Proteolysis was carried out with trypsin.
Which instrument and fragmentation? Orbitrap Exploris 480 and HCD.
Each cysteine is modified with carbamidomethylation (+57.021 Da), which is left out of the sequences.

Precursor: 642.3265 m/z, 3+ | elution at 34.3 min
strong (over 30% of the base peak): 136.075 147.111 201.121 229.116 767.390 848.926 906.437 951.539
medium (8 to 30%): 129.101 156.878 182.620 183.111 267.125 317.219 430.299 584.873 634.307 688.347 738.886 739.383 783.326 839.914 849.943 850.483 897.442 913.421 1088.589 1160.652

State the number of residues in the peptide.
Residues: 18.

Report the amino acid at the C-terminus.
Residue: lysine (K).

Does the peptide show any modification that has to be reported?
No, nothing to report.

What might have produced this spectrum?
IDYGTSEAHTTYGVIGIK [0.99]

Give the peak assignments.
mz,ion
147.111,y(1)
317.219,y(3)
430.299,y(4)
850.483,y(8)
951.539,y(9)
1088.589,y(10)
688.347,y(13)++
738.886,y(14)++
767.390,y(15)++
848.926,y(16)++
906.437,y(17)++
229.116,b(2)
129.101,y(1)-H2O
839.914,y(16)-H2O++
897.442,y(17)-H2O++
201.121,a(2)
136.075,Y immonium
739.383,y(14)++ iso1